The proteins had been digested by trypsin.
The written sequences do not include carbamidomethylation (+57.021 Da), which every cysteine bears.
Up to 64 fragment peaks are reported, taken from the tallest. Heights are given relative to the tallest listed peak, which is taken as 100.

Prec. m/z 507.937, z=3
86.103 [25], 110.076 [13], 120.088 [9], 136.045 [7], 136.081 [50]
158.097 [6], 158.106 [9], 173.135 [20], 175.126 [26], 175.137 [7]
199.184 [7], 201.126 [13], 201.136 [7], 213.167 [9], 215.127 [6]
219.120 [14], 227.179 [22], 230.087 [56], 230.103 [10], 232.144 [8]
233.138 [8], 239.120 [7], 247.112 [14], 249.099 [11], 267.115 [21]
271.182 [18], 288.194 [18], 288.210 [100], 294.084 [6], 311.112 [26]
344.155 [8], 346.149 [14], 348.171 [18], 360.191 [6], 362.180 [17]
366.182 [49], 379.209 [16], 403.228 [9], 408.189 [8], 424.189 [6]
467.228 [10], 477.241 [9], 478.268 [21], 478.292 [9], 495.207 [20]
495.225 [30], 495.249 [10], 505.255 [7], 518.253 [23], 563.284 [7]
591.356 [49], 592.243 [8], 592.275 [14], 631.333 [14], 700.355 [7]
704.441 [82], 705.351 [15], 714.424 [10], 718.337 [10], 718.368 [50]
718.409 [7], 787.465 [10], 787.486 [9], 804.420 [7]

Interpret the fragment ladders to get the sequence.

Precursor record: m/z 507.937 | charge 3+ | neutral mass 1520.789 Da.

Series: y; read from: C-terminus; start: water plus a proton (19.018):
y1 175.126: +156.108 = R
y2 288.210: +113.084 = L/I
y3 403.228: +115.018 = D
y4 518.253: +115.025 = D
y5 631.333: +113.080 = L/I
y6 718.368: +87.035 = S
Beyond the last y ion, up to the whole peptide (MH+): 803.43 = a gap of unknown composition

b ladder, starting at 1.007 for a proton, read from the N-terminus:
b? 366.182: +365.175 = a gap of unknown composition
b? 495.225: +129.043 = E
b? 592.275: +97.050 = P
b? 705.351: +113.076 = L/I
b? 804.420: +99.069 = V

Result: <365.175>EPLVSLDDLR, incomplete where a mass is shown. Any L could be I.

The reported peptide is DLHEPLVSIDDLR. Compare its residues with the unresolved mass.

365.175 Da is DLH, whose residues add up to 365.170.
Peptide mass: 1520.783 Da (calculated).

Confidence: secure, 99%
Peak annotations: 288.21 is y2 | 718.37 is y6 | 366.18 is b3 | 495.23 is b4 | 175.13 is y1 | 518.25 is y4 | 271.18 is y2-NH3 | 348.17 is b3-H2O | 705.35 is b6 | 631.33 is y5 | 592.28 is b5 | 201.13 is a2 | 467.23 is a4 | 403.23 is y3 | 477.24 is int(LHEP) | 700.36 is y6-H2O | 804.42 is b7 | 158.10 is y1-NH3